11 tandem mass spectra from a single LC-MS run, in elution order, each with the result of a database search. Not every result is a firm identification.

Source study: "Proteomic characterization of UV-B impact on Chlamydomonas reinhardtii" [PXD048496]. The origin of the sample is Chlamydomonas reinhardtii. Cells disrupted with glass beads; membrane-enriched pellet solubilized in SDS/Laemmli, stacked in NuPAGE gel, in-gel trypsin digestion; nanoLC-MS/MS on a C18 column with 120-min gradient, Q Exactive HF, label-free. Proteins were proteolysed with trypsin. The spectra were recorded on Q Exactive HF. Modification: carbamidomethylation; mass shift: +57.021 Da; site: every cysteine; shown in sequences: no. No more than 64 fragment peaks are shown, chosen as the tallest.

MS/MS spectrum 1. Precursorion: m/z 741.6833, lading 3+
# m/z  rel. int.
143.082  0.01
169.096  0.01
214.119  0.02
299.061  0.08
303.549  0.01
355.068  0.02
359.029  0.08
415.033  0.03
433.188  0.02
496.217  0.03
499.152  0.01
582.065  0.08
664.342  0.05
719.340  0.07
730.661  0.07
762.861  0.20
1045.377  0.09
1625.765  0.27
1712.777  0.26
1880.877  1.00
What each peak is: {"y16(2+)": 719.34, "y17(2+)": 762.86, "y18": 1625.77, "y19": 1712.78, "y21": 1880.88, "b2": 143.08, "b3": 214.12, "int PA": 169.10}
Likeliest peptide: AAAEPASTSSAN[Ammonia-loss]GSGPGGAAAERPR (prob. 30%)

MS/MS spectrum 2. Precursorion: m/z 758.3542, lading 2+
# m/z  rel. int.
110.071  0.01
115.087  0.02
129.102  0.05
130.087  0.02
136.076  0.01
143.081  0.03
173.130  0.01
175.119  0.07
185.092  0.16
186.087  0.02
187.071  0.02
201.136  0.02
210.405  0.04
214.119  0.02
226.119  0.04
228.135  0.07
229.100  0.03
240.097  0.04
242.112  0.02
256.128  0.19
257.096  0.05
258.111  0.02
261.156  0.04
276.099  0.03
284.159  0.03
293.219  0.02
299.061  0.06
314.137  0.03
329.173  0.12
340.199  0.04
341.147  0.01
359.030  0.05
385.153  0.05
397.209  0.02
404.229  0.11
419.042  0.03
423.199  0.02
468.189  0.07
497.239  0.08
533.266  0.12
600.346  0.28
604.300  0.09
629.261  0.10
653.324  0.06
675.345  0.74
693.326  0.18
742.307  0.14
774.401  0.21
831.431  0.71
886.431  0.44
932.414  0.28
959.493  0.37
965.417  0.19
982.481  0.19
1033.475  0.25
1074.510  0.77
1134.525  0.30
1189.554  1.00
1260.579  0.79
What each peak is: {"y1": 175.12, "y3": 404.23, "y4": 533.27, "y5": 604.30, "y6": 675.35, "y7": 774.40, "y8": 831.43, "y9": 959.49, "y10": 1074.51, "y11": 1189.55, "y12": 1260.58, "b2": 185.09, "b3": 256.13, "b8": 742.31, "y14-NH3(2+)": 693.33, "b11-H2O": 965.42, "a3": 228.14, "int AA-CO": 115.09, "int AA": 143.08, "int QG": 186.09, "int AD": 187.07, "int AAA": 214.12, "int AAD": 258.11}
Likeliest peptide: [Acetyl]-AAAADDQGVAAETQR (prob. 80%)

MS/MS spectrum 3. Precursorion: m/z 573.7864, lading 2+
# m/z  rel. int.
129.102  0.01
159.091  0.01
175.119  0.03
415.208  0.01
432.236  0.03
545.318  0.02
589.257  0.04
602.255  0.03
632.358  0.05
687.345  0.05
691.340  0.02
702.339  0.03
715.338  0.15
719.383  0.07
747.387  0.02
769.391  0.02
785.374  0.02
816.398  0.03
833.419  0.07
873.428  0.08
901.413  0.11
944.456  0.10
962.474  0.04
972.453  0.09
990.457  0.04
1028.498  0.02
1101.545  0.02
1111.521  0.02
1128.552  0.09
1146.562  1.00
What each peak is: {"y1": 175.12, "y3": 432.24, "y4": 545.32, "y5": 632.36, "y6": 719.38, "y7": 833.42, "y8": 962.47, "b5": 602.26, "b6": 715.34, "b7": 901.41, "b8": 972.45, "y3-NH3": 415.21, "y7-NH3": 816.40, "y8-H2O": 944.46, "a6": 687.35, "precursor": 1146.56, "imm. W": 159.09}
Likeliest peptide: [Formyl]-RENSSLWAR (prob. 85%)
Chemical formula: C48H75N17O16; Bond coverage: 8 of 8

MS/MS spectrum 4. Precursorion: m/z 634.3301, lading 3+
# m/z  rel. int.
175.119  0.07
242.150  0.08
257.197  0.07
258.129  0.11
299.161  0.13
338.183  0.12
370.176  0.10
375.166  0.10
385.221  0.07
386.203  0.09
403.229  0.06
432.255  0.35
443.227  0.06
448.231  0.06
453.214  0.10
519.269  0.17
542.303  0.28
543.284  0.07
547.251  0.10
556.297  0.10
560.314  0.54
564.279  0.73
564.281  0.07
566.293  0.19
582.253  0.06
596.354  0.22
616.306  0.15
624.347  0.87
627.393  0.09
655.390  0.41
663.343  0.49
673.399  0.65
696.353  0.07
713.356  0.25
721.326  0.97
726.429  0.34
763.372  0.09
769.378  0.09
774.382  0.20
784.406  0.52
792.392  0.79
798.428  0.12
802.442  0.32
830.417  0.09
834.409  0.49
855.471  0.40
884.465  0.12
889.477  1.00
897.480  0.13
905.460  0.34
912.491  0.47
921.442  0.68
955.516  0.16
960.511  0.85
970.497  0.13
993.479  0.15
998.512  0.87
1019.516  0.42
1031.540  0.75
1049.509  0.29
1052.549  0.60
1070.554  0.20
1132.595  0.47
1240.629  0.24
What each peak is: {"y1": 175.12, "y4": 432.26, "y5": 560.31, "y6": 673.40, "y7": 802.44, "y8": 889.48, "y9": 960.51, "y10": 1031.54, "y11": 1132.60, "b8": 769.38, "y5-H2O": 542.30, "y5-NH3": 543.28, "y6-H2O": 655.39, "b6-H2O": 566.29, "int QSLG": 386.20}
Likeliest peptide: AVQTPSNATAASELQSLGR (prob. 99%)
Chemical formula: C78H133N25O30; Bond coverage: 9 of 18

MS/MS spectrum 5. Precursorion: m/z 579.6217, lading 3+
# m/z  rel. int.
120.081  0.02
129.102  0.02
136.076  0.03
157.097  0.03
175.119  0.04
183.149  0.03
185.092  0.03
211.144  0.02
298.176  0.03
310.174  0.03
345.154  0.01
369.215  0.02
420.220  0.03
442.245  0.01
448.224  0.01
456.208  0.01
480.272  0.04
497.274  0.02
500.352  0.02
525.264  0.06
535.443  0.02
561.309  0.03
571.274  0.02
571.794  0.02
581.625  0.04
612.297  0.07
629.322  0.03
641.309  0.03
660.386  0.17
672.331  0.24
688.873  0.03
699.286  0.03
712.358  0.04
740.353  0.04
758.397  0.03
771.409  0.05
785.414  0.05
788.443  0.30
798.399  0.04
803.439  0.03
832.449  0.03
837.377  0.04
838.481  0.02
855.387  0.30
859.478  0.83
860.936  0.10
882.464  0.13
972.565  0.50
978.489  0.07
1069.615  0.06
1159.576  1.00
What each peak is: {"y2": 310.17, "y4": 525.26, "y5": 672.33, "y6": 785.41, "y7": 882.46, "b1": 157.10, "b5": 497.27, "b6": 612.30, "b7": 740.35, "b8": 855.39, "y3-H2O": 420.22, "b8-H2O": 837.38, "b12-H2O(2+)": 641.31, "a1": 129.10, "a7": 712.36, "int PGSVD": 456.21, "imm. F": 120.08, "imm. Y": 136.08}
Likeliest peptide: [Formyl]-KPGSVDQDPIFSQYK (prob. 90%)
Chemical formula: C78H117N19O26; Bond coverage: 9 of 14

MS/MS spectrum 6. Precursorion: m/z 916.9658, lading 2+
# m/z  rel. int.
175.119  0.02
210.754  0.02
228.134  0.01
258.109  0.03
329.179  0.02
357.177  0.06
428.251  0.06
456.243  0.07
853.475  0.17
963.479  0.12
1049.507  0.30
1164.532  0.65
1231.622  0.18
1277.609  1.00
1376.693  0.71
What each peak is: {"y1": 175.12, "y10": 1049.51, "y11": 1164.53, "y12": 1277.61, "y13": 1376.69, "b3": 228.13, "b4": 357.18, "b5": 456.24, "a4": 329.18, "a5": 428.25, "int GAE": 258.11}
Likeliest peptide: VGAEVVIDSGCATVAEVR isolated at M+1 (prob. 90%)
Chemical formula: C76H130N22O28S; Bond coverage: 7 of 17

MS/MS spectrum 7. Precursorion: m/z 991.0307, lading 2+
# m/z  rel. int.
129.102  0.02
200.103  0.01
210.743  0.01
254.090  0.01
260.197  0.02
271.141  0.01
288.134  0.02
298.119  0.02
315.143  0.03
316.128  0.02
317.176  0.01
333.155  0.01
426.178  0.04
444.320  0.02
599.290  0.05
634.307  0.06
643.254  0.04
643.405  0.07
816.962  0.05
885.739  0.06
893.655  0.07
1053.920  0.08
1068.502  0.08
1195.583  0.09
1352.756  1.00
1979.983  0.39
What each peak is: {"y2": 260.20, "y4": 444.32, "y6": 643.41, "y13": 1352.76, "b2": 316.13, "b9": 1068.50, "b11(2+)": 634.31, "y1-H2O": 129.10, "b2-H2O": 298.12, "b3-H2O": 426.18, "a2": 288.13, "int QA": 200.10, "int QAA": 271.14, "int WQ": 315.14}
Likeliest peptide: [Formyl]-TWQGKPENVQAAQAALLK (prob. 35%)

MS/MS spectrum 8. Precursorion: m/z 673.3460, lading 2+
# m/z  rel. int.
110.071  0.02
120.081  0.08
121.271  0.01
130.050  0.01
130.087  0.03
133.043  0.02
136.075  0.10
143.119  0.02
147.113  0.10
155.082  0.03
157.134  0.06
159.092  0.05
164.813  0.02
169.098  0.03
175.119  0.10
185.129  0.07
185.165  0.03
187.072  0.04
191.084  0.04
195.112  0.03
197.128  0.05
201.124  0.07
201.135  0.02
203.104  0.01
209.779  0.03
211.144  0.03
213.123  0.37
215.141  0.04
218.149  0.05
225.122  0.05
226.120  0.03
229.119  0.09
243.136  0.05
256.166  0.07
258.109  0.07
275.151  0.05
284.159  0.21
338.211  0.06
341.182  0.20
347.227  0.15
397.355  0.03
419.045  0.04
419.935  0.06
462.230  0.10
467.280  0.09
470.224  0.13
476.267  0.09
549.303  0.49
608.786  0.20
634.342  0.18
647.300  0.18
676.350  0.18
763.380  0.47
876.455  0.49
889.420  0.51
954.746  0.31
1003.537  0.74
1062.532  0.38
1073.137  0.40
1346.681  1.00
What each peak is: {"y1": 147.11, "y3": 347.23, "y4": 476.27, "y6": 676.35, "y7": 763.38, "y8": 876.46, "y10": 1062.53, "b2": 213.12, "b3": 284.16, "b4": 341.18, "b5": 470.22, "y1-NH3": 130.09, "b2-H2O": 195.11, "a2": 185.13, "a3": 256.17, "int AGE": 258.11}
Likeliest peptide: [Formyl]-LAAGELSEAELSK (prob. 90%)
Chemical formula: C57H96N14O23; Bond coverage: 9 of 12

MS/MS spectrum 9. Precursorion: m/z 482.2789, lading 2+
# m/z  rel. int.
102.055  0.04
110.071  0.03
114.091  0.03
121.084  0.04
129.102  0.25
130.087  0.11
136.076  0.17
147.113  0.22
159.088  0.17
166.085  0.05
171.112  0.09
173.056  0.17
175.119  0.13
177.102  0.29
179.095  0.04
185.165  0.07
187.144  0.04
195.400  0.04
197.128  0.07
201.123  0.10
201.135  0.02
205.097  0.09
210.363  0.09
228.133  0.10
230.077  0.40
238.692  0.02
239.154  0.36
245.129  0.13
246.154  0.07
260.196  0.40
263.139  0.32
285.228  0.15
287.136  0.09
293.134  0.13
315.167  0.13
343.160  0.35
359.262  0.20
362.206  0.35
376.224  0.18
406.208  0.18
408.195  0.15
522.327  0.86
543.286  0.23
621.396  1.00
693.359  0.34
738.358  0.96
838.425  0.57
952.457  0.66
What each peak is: {"y1": 147.11, "y2": 260.20, "y3": 359.26, "y4": 522.33, "y5": 621.40, "b2": 173.06, "b3": 230.08, "b4": 343.16, "y1-H2O": 129.10, "y1-NH3": 130.09, "a4": 315.17, "int GGL": 228.13, "int VYV": 362.21, "int LVY": 376.22, "imm. Y": 136.08}
Likeliest peptide: [Formyl]-SGGLVYVLK (prob. 90%)
Chemical formula: C45H74N10O13; Bond coverage: 7 of 8

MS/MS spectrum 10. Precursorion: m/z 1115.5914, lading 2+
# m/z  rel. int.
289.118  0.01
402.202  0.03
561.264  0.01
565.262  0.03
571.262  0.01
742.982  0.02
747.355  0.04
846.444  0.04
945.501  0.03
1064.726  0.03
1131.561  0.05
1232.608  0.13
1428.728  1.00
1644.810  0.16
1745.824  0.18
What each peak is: {"y5": 561.26, "y7": 747.36, "y8": 846.44, "y9": 945.50, "y11": 1131.56, "y12": 1232.61, "y14": 1428.73, "y16": 1644.81, "y17": 1745.82}
Likeliest peptide: LVTGLTTDPVTGEVVSVEAADR isolated at M+1 (prob. 90%)
Chemical formula: C95H161N25O36; Bond coverage: 9 of 21

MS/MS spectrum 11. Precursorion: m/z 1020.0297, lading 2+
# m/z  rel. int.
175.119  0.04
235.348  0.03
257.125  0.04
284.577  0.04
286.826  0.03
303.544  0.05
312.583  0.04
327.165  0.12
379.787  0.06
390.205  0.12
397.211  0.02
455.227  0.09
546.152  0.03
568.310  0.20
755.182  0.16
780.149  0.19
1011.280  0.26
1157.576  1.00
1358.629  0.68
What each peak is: {"y1": 175.12, "y11": 1157.58, "y13": 1358.63, "b3": 327.17, "b4": 455.23, "b5": 568.31, "int QQ": 257.13}
Likeliest peptide: [Formyl]-AVQQLLSNPEAGAEDTVLR (prob. 40%)